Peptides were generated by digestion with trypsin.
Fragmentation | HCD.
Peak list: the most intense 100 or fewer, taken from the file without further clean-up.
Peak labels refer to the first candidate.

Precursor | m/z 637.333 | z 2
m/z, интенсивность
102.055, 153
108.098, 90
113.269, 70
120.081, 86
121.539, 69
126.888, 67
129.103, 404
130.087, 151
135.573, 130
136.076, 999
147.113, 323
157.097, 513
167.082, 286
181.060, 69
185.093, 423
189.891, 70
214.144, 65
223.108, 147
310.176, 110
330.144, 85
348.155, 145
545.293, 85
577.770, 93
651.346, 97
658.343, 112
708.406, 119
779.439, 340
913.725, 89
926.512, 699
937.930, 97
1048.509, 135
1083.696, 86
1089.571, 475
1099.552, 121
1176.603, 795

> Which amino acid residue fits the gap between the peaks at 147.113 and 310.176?
A residue mass of 163.063, that of tyrosine (Y), matches the observed gap of 163.063.

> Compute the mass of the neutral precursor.
From (m/z − 1.00728) × 2 we get 1272.651 Da.

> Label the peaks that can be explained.
147.113 y1+ +K
310.176 y2+ +Y
708.406 y5+ +ERL
779.439 y6+ +A
926.512 y7+ +F
1089.571 y8+ +Y
545.293 y8++
1176.603 y9+ +S
185.093 b2+ +PS
348.155 b3+ +Y
129.103 y1-H2O+
130.087 y1-NH3+
167.082 b2-H2O+
330.144 b3-H2O+
157.097 a2+
102.055 imm. E
120.081 imm. F
136.076 imm. Y

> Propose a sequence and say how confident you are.
PSYFAERLYK [99%]

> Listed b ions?
b2 and b3.

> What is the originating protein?
Annexin A4 (Anxa4, P97429), residues 247 to 256.

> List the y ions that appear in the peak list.
y1, y2, y5, y6, y7, y8 and y9.

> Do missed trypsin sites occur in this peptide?
Yes, 1: after R7.